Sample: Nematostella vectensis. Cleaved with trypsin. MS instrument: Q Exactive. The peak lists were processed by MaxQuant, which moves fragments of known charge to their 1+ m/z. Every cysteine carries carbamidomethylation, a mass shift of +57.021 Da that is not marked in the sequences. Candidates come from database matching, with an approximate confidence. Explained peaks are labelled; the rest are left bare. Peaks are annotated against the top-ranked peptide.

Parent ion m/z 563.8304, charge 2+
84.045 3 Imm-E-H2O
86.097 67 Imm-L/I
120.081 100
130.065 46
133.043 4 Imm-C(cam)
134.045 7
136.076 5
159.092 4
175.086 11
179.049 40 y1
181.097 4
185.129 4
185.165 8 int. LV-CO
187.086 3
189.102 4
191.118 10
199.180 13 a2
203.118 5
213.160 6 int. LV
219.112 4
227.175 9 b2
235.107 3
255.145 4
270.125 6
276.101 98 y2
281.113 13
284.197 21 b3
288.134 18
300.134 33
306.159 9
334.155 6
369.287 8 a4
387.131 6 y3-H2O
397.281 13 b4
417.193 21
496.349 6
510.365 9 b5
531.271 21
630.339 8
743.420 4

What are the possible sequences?
#1 ILGLILVEPC (confidence 99%)